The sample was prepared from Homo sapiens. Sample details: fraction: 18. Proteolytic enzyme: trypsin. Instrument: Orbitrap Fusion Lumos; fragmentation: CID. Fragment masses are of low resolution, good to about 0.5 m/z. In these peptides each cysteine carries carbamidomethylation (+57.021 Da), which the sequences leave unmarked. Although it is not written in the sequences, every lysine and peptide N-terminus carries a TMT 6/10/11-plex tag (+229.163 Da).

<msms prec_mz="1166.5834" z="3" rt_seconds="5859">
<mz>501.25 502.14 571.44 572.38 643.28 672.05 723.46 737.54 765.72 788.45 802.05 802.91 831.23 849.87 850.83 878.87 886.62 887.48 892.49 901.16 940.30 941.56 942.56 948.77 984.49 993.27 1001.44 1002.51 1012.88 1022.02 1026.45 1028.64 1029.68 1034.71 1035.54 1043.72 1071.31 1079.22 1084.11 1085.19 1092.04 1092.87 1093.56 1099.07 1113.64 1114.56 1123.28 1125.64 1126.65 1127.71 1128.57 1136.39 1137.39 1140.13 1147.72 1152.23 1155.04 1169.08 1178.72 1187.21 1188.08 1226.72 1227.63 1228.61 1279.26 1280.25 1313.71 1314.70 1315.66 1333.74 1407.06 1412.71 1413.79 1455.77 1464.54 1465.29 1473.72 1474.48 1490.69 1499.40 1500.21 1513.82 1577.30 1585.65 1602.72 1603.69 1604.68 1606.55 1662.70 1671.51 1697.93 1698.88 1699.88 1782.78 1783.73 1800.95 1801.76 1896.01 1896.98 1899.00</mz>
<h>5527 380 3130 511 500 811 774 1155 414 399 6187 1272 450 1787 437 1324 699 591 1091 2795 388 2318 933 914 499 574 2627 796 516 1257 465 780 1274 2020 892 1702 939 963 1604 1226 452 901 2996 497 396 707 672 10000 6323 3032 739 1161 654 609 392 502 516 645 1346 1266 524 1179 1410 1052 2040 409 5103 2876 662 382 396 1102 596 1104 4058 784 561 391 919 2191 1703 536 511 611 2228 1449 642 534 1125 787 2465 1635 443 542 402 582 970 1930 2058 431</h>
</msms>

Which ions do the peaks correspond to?
y5+	571.44
y9+	941.56
y10+	1028.64
y11+	1125.64
y12+	1226.72
y13+	1313.71
y14+	1412.71
y15+	1513.82
y17+	1697.93
y19+	1896.01
y19++	948.77
y30++	1499.40
b2+	501.25
b7+	1001.44
b8+	1114.56
b10++	643.28
b11++	672.05
b12+	1473.72
b12++	737.54
b13+	1602.72
b13++	802.05
b15+	1800.95
b15++	901.16
b18++	1043.72
b19++	1092.87
b20++	1136.39
b21++	1187.21
b23++	1279.26
b27++	1464.54
b29++	1577.30
b31++	1662.70
b13-NH3+	1585.65
b15-H2O+	1782.78
b18-H2O++	1034.71
b19-H2O++	1084.11
y30-NH3++ or y30-H2O++	1490.69
b2+ 13C	502.14
y5+ 13C	572.38
y9+ 13C	942.56
b7+ 13C	1002.51
y11+ 13C	1126.65
y14+ 13C	1413.79
b13+ 13C	1603.69
y17+ 13C	1698.88
y19+ 13C	1896.98

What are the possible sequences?
RDPSSNDINGGMEPTPSTVSTPSPSADLLGLR, probability 99%

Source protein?
AP-2 complex subunit alpha-1 (AP2A1, O95782), residues 633 to 664.

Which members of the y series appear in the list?
y5, y9, y10, y11, y12, y13, y14, y15, y17, y19 and y30.

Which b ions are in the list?
b2, b7, b8, b10, b11, b12, b13, b15, b18, b19, b20, b21, b23, b27, b29 and b31.

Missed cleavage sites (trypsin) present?
1: after R1.